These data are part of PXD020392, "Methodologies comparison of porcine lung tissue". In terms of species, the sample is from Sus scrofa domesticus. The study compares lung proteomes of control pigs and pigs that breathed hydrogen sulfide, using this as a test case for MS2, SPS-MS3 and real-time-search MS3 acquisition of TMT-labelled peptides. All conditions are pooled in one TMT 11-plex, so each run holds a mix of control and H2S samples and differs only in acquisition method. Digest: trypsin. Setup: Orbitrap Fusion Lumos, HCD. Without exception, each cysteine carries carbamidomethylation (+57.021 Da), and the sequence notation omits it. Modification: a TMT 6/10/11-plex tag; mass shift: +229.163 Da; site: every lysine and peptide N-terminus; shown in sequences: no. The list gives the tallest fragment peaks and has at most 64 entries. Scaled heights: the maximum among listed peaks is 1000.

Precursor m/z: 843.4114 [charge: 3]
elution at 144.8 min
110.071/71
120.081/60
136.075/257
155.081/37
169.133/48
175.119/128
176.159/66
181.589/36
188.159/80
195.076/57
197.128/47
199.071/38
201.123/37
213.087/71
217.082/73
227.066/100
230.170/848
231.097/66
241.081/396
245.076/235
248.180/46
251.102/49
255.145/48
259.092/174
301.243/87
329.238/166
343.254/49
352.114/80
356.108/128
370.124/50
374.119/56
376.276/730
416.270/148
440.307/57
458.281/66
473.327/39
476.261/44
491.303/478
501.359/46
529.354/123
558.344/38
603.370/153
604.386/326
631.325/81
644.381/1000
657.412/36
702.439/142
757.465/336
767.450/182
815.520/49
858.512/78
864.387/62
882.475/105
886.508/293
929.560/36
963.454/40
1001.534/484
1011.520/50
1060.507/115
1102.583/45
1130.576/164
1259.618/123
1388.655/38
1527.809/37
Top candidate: VSLDLEDEEEEEDYLDK - 99%
Calculated mass: 2527.2107 Da
Matched intensity: 78%
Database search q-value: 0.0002
From protein: Nectin cell adhesion molecule 2 (NECTIN2, A0A8D1LE89)
Residues: 532-548
Measured neutral mass: 2527.212 Da
Marked peaks:
136.075 → imm. Y
201.123 → int SL
217.082 → int ED-CO
227.066 → int ED-H2O
230.170 → intact tag
231.097 → int EE-CO
241.081 → int EE-H2O
245.076 → int ED
259.092 → int EE
301.243 → a1
329.238 → b1
356.108 → int EDE-H2O
374.119 → int EDE
376.276 → y1
416.270 → b2
491.303 → y2
501.359 → a3
529.354 → b3
604.386 → y3
644.381 → b4
757.465 → b5
767.450 → y4
858.512 → a6
882.475 → y5
886.508 → b6
1001.534 → b7
1011.520 → y6
1102.583 → a8
1130.576 → b8
1259.618 → b9
1388.655 → b10